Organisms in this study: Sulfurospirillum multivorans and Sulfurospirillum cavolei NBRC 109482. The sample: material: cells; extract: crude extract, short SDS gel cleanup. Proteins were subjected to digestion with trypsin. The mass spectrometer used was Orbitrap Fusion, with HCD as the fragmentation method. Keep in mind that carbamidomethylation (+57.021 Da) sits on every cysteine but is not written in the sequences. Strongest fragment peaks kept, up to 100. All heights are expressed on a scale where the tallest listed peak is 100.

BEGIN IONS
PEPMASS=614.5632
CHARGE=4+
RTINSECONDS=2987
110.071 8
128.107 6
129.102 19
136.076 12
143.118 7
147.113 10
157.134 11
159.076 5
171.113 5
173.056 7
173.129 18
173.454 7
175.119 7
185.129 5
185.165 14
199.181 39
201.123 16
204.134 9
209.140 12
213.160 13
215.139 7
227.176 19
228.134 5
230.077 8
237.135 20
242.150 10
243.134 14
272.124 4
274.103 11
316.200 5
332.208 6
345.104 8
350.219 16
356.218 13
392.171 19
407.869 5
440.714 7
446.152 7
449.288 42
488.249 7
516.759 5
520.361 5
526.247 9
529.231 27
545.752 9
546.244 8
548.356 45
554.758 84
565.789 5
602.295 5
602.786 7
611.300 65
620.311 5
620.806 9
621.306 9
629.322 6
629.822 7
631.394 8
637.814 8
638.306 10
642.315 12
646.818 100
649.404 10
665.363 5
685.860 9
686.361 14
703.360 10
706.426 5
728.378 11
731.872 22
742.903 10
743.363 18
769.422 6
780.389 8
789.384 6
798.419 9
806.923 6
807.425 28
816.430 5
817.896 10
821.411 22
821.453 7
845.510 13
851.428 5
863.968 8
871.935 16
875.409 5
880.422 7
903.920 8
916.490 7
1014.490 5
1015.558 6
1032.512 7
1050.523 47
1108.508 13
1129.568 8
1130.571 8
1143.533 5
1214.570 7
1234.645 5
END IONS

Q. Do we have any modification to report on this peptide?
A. None to report.

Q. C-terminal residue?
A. R = arginine.

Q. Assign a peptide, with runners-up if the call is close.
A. {"HVIVVTGDGDGLAIGGNHTIHGCR": 0.99}

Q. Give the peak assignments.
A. y1+ = 175.119, y3+ = 392.171, y4+ = 529.231, y5+ = 642.315, y6+ = 743.363, y7+ = 880.422, y7++ = 440.714, y9++ = 526.247, y10+ = 1108.508, y10++ = 554.758, y11++ = 611.300, y11+++ = 407.869, y12++ = 646.818, y13++ = 703.360, y14++ = 731.872, y14+++ = 488.249, y15++ = 789.384, y16++ = 817.896, y17++ = 875.409, y18++ = 903.920, b2+ = 237.135, b3+ = 350.219, b4+ = 449.288, b5+ = 548.356, b6+ = 649.404, b7+ = 706.426, b8+ = 821.453, b11+ = 1050.523, b13+ = 1234.645, y10-H2O++ = 545.752, y10-NH3++ = 546.244, y11-H2O++ = 602.295, y11-NH3++ = 602.786, y12-H2O++ = 637.814, y12-NH3++ = 638.306, b3-H2O+ = 332.208, b6-H2O+ = 631.394, b6-H2O++ = 316.200, b11-H2O+ = 1032.512, b11-H2O++ = 516.759, b14-H2O++ = 665.363, a2+ = 209.140, a5+ = 520.361, int. GL-CO = 143.118, int. LA-CO = 157.134, int. TG = 159.076, int. GL = 171.113, int. GD = 173.056, int. VT-CO = 173.129, int. LA = 185.129, int. VI-CO = 185.165, int. VT = 201.123, int. VI = 213.160, int. TI = 215.139, int. IGG = 228.134, int. GDG = 230.077, int. GLA = 242.150, int. TGD = 274.103, int. GDGD = 345.104, imm H = 110.071

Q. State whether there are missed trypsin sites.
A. Count: 0.